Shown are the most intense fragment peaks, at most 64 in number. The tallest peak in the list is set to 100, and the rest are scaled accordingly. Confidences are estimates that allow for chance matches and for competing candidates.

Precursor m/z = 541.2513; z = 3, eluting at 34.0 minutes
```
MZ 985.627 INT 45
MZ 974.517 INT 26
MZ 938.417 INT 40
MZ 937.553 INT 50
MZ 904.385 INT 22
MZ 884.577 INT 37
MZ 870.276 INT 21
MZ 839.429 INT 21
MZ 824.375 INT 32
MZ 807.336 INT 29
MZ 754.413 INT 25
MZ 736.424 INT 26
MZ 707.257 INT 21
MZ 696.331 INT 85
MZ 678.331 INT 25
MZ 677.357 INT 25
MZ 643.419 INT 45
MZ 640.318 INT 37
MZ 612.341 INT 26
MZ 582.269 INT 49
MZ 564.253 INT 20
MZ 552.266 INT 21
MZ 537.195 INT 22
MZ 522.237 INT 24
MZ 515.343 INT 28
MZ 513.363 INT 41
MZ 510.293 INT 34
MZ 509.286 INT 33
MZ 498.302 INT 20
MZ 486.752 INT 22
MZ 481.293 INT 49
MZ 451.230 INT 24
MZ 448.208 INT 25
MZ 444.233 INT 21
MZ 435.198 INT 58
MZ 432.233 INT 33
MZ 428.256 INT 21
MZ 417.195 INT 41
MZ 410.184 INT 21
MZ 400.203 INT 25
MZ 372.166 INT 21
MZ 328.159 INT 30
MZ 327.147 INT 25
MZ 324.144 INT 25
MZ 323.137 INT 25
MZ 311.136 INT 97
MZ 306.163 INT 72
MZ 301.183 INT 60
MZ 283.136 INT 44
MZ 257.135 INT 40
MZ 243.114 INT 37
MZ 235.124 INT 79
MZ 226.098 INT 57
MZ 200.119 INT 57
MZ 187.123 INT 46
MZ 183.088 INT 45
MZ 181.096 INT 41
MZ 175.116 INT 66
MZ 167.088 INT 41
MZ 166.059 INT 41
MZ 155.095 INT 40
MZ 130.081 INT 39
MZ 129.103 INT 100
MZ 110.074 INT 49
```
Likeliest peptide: GAQAQVENQNFEMR [very high, 99%]
Elemental formula: C66H104N22O24S
Monoisotopic mass: 1620.7315 Da
Precursor mass error: +0.4 ppm
Matched intensity: 22%
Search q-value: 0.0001
Protein's organism: Corynebacterium glutamicum
Neutral mass: 1620.732 Da
Order taken from the database: G1-A4, Q5-E7, Q9-N10
Annotation:
175.116 y1
306.163 y2
311.136 b4-NH3
328.159 b4
417.195 y3-H2O
435.198 y3
564.253 y4-H2O
582.269 y4
807.336 y6-NH3
824.375 y6
938.417 y7

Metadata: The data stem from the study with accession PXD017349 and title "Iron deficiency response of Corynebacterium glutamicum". Origin (species): Corynebacterium glutamicum ATCC 13032. Recorded for this sample: strain: ATCC 13032; genotype: wild type; material: cells; medium: glucose minimal medium; time: late exponential phase; treatment: regular iron; dose: 36 µM iron. Proteolytic enzyme: trypsin. Instrument of acquisition: TripleTOF 6600.